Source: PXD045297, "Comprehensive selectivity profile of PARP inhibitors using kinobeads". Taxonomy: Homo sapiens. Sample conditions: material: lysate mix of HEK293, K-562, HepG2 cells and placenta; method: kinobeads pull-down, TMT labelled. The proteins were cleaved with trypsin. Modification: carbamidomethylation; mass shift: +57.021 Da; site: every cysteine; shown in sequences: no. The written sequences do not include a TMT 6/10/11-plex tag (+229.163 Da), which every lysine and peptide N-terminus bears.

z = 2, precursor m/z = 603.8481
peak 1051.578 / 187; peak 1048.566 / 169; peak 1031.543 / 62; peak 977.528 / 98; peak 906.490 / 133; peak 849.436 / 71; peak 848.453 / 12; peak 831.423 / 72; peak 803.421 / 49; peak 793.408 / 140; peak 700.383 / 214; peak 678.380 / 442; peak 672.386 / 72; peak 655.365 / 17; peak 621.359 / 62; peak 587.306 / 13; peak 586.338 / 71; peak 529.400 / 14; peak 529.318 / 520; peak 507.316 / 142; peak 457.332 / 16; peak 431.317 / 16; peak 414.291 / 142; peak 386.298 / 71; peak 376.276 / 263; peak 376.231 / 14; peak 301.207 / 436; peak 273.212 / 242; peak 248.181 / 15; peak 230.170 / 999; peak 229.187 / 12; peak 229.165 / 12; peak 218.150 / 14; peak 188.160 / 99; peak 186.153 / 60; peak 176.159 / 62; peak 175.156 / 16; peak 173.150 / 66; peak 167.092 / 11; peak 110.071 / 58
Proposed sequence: ALDGNMK - 99%
Modifications: only the fixed ones
Elemental formula: C46[13C]8H93N11[15N]2O15S
Theoretical neutral mass: 1205.6844 Da
Bonds covered: 6 of 6
Organism: Homo sapiens
Peak assignments: y1 = 376.276 | y2 = 507.316 | y3 = 621.359 | y4 = 678.380 | y5 = 793.408 | y6 = 906.490 | b1 = 301.207 | b2 = 414.291 | b3 = 529.318 | b4 = 586.338 | b5 = 700.383 | b6 = 831.423 | a1 = 273.212 | a2 = 386.298 | a5 = 672.386 | whole tag = 230.170